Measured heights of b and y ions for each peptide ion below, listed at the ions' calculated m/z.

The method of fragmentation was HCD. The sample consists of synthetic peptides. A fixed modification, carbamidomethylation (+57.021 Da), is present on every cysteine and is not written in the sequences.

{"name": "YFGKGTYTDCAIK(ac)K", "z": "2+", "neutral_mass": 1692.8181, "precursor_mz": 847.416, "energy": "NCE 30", "ions": [[317.2183, 100, "y2"], [1198.5773, 77, "y10"], [692.3505, 54, "y12²⁺"], [661.3702, 30, "y5"], [877.4448, 28, "y7"], [1040.5081, 27, "y8"], [311.1390, 26, "b2"], [663.8397, 21, "y11²⁺"], [765.8847, 21, "y13²⁺"], [1383.6937, 21, "y12"], [147.1128, 20, "y1"], [430.3024, 20, "y3"], [1141.5558, 19, "y9"], [776.3971, 15, "y6"], [368.1605, 13, "b3"], [553.2769, 12, "b5"], [654.3246, 12, "b6"], [1033.4625, 11, "b9"], [1264.5303, 11, "b11"], [1377.6144, 11, "b12"], [496.2554, 9, "b4"], [501.3395, 9, "y4"], [817.3879, 8, "b7"], [1326.6722, 5, "y11"], [918.4356, 4, "b8"], [1193.4932, 2, "b10"], [1547.7198, 2, "b13"], [517.2349, 1, "b9²⁺"], [632.7688, 1, "b11²⁺"]]}

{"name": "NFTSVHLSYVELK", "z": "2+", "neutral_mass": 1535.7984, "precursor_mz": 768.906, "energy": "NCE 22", "ions": [[638.3508, 100, "y11²⁺"], [988.5462, 87, "y8"], [260.1969, 54, "y2"], [1277.6161, 49, "b11"], [262.1186, 44, "b2"], [738.4033, 41, "y6"], [1275.6943, 38, "y11"], [1174.6466, 36, "y10"], [851.4873, 33, "y7"], [799.4097, 30, "b7"], [686.3256, 28, "b6"], [711.8850, 28, "y12²⁺"], [147.1128, 23, "y1"], [389.2395, 20, "y3"], [363.1663, 18, "b3"], [1087.6146, 18, "y9"], [1390.7002, 18, "b12"], [587.8270, 16, "y10²⁺"], [1148.5735, 16, "b10"], [639.3117, 13, "b11²⁺"], [488.3079, 10, "y4"], [549.2667, 8, "b5"], [651.3712, 8, "y5"], [886.4418, 8, "b8"], [450.1983, 7, "b4"], [494.7767, 7, "y8²⁺"], [544.3110, 3, "y9²⁺"], [695.8537, 3, "b12²⁺"], [574.7904, 2, "b10²⁺"]]}

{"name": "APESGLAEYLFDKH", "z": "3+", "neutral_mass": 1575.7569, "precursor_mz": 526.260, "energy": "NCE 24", "ions": [[704.8408, 100, "y12²⁺"], [640.3195, 62, "y11²⁺"], [546.2671, 43, "y4"], [753.3672, 38, "y13²⁺"], [169.0972, 29, "b2"], [411.7109, 24, "y6²⁺"], [596.8035, 24, "y10²⁺"], [755.3570, 24, "b8"], [156.0768, 19, "y1"], [659.3511, 19, "y5"], [330.1792, 14, "y5²⁺"], [511.7507, 14, "y8²⁺"], [555.2773, 14, "b6"], [822.4145, 14, "y6"], [918.4203, 14, "b9"], [284.1717, 10, "y2"], [298.1397, 10, "b3"], [399.1987, 10, "y3"], [476.2322, 10, "y7²⁺"], [626.3144, 10, "b7"], [273.6372, 5, "y4²⁺"], [568.2928, 5, "y9²⁺"], [1022.4942, 5, "y8"]]}

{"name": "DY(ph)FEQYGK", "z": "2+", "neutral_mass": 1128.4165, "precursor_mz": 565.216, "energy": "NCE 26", "ions": [[359.0639, 100, "b2"], [771.3672, 97, "y6"], [367.1976, 49, "y3"], [624.2988, 43, "y5"], [204.1343, 41, "y2"], [495.2562, 26, "y4"], [506.1323, 23, "b3"], [635.1749, 14, "b4"], [147.1128, 13, "y1"], [763.2335, 8, "b5"], [926.2968, 5, "b6"], [1014.3969, 4, "y7"], [507.7021, 2, "y7²⁺"], [386.1872, 1, "y6²⁺"]]}

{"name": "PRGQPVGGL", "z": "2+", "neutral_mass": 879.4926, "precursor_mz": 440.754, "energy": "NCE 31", "ions": [[439.2412, 100, "b4"], [635.3624, 58, "b6"], [132.1019, 57, "y1"], [268.6506, 43, "b5²⁺"], [189.1234, 35, "y2"], [692.3839, 35, "b7"], [749.4053, 33, "b8"], [246.1448, 27, "y3"], [442.2660, 11, "y5"], [220.1242, 9, "b4²⁺"], [254.1611, 8, "b2"], [536.2939, 6, "b5"], [311.1826, 5, "b3"], [346.6956, 4, "b7²⁺"], [318.1848, 3, "b6²⁺"], [345.2133, 2, "y4"], [375.2063, 2, "b8²⁺"]]}

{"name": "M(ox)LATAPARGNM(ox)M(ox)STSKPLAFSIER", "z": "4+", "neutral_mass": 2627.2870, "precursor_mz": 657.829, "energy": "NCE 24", "ions": [[790.0631, 100, "y22³⁺"], [766.3841, 72, "y21³⁺"], [261.1267, 43, "b2"], [709.0128, 43, "b20³⁺"], [332.1638, 28, "b3"], [732.7015, 24, "y20³⁺"], [932.5200, 13, "y8"], [466.7636, 9, "y8²⁺"], [827.7578, 9, "y23³⁺"], [828.4396, 9, "b8"], [433.2115, 4, "b4"], [504.2487, 4, "b5"], [651.3461, 4, "y5"], [722.3832, 4, "y6"], [636.3110, 2, "b18³⁺"]]}